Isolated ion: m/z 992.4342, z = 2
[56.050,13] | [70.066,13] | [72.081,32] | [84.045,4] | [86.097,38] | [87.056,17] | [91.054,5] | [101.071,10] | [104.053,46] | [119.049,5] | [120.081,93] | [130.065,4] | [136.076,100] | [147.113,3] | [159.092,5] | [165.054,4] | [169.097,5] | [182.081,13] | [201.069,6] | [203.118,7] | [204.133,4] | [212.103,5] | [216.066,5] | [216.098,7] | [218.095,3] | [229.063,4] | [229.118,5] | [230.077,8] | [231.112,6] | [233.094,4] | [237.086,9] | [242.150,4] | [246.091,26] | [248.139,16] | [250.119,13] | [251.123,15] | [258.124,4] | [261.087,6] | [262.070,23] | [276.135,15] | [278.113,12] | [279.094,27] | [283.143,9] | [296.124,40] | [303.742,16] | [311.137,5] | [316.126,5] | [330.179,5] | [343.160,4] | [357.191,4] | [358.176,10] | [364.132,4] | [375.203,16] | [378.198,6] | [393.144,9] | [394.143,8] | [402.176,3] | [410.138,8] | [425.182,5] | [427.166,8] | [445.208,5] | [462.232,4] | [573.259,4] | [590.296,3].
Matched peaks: 182.081: y1; 296.124: y2; 427.166: y3; 276.135: b2; 375.203: b3; 462.232: b4; 590.296: b5; 278.113: y2-H2O; 410.138: y3-NH3; 258.124: b2-H2O; 357.191: b3-H2O; 358.176: b3-NH3; 445.208: b4-NH3; 101.071: a1; 248.139: a2; 216.098: int SQ; 218.095: int MN-CO; 229.118: int LD; 230.077: int DN; 246.091: int MN; 283.143: int YF-CO; 311.137: int YF; 343.160: int LDN; 393.144: int DNY; 402.176: int SQW; 425.182: int NYF; 72.081: immonium V; 84.045: immonium E-H2O; 86.097: immonium L/I; 87.056: immonium N; 104.053: immonium M; 120.081: immonium F; 136.076: immonium Y; 159.092: immonium W
Putative IDs:
1) QFVSQWELDNYFMNY - firm, 99%
Modifications: none
Calculated mass: 1982.8509 Da
Precursor mass error: +1.5 ppm
Matched intensity: 71%
Bond coverage: 7 of 14
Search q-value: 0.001
Source protein: Glutamine synthetase (FTRO_0021440, A0A3F3GY18)
Location: 436-450
Order taken from the database: Q1-F2, W6-F12

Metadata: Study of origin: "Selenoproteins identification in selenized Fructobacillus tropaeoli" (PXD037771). The sample was sourced from Fructobacillus tropaeoli. Recorded for this sample: strain: CRL 2034; material: cell-free extract; medium: MRSf; time: 24 h growth; extract: size-exclusion chromatography selenium peak fraction, trypsin digest. Enzyme: trypsin. The fragmentation method was HCD, and the measurements were made on Q Exactive HF.